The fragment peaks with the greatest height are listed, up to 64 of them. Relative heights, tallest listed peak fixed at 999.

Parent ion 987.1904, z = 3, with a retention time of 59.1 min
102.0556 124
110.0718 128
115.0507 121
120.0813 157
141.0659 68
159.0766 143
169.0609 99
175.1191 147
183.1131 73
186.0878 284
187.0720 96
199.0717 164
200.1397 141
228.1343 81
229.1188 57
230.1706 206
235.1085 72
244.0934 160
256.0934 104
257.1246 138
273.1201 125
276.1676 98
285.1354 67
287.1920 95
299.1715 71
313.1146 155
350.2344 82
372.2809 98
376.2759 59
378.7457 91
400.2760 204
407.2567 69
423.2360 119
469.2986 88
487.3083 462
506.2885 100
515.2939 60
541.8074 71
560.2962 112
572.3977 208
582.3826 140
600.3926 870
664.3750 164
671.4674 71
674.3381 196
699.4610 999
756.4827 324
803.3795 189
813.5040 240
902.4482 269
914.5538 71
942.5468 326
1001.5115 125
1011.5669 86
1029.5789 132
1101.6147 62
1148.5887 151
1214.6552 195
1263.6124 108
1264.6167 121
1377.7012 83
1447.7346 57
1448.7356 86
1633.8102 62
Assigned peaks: 175.1191 [y1], 276.1676 [y2], 423.2360 [y3], 560.2962 [y4], 674.3381 [y5], 803.3795 [y6], 902.4482 [y7], 1001.5115 [y8], 1148.5887 [y9], 1263.6124 [y10], 1447.7346 [y12], 287.1920 [b1], 400.2760 [b2], 487.3083 [b3], 600.3926 [b4], 699.4610 [b5], 756.4827 [b6], 813.5040 [b7], 942.5468 [b8], 1029.5789 [b9], 1214.6552 [b11], 469.2986 [b3-H2O], 582.3826 [b4-H2O], 1011.5669 [b9-H2O], 372.2809 [a2], 572.3977 [a4], 671.4674 [a5], 914.5538 [a8], 115.0507 [internal GG], 141.0659 [internal SA-H2O], 159.0766 [internal SA], 169.0609 [internal GE-H2O], 186.0878 [internal AN], 187.0720 [internal GE], 200.1397 [internal NI-CO], 228.1343 [internal NI], 229.1188 [internal LD], 244.0934 [internal EN], 257.1246 [internal GQA], 273.1201 [internal SAN], 285.1354 [internal HF], 299.1715 [internal ANI], 102.0556 [E immonium], 110.0718 [H immonium], 120.0813 [F immonium], 230.1706 [whole tag], 1264.6167 [y10 iso1], 1448.7356 [y12 iso1]
Possible identities:
- (+229.16)-GLSLVGGESANIGQALDFVVENHFTR, 99%
Mods: a TMT 6/10/11-plex tag on the N-terminus | Molecular formula: C128[13C]4H208N35[15N]O41 | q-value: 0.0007 | Source protein: Collagen alpha-3(VI) chain (Col6a3, E9PWQ3) | Organism: Mus musculus

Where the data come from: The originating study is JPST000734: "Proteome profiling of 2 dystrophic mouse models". The origin of the sample is Mus musculus. Recorded for this sample: strain: C57BL/6 background; material: tibialis anterior muscle; health: mixed: healthy and Duchenne muscular dystrophy models; time: 16 weeks of age; multiplexed genotypes: wild type, mdx, mdx52 (3 mice each); fraction: IEF fraction 57. Protein digestion was performed with trypsin. The peptide ions were fragmented by HCD; the mass spectrometer was Q Exactive.